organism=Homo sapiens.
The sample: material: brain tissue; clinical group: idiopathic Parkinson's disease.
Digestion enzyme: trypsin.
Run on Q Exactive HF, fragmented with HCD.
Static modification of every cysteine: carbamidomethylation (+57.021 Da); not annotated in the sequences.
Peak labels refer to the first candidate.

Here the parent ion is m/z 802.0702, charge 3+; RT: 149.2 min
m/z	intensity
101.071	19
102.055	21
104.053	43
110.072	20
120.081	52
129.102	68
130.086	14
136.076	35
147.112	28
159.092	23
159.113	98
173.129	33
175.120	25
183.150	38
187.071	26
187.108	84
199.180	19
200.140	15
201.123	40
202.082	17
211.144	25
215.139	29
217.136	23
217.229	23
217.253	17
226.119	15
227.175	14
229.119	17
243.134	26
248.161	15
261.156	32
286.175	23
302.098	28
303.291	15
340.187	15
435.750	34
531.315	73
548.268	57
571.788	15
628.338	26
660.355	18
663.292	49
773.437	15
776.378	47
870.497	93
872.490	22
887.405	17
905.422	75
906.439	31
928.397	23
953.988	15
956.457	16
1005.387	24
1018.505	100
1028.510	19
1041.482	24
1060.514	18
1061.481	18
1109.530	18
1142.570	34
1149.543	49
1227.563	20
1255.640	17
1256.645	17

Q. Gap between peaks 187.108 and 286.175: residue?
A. Gap 99.067: valine (V), residue mass 99.068.

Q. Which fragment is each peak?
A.
* 147.112 = y(1)
* 261.156 = y(2)
* 548.268 = y(5)
* 663.292 = y(6)
* 776.378 = y(7)
* 905.422 = y(8)
* 1018.505 = y(9)
* 1149.543 = y(10)
* 187.108 = b(2)
* 286.175 = b(3)
* 1142.570 = b(10)
* 571.788 = b(10)²⁺
* 1255.640 = b(11)
* 129.102 = y(1)-H2O
* 130.086 = y(1)-NH3
* 887.405 = y(8)-H2O
* 159.113 = a(2)
* 201.123 = int. VE-CO
* 215.139 = int. LE-CO
* 229.119 = int. VE
* 243.134 = int. LE
* 101.071 = Q immonium
* 102.055 = E immonium
* 104.053 = M immonium
* 1256.645 = b(11) isotope

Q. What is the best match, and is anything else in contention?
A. SVVEQEKLDNLMLELDGTENK, 0.99

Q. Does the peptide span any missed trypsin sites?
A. The count is 1, after K7.

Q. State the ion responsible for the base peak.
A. m/z 1018.505 is due to y(9), that is, the last 9 residues (LELDGTENK), charge 1+.

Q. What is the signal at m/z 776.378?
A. The peak at m/z 776.378 is y(7): the last 7 residues (LDGTENK), charge 1+.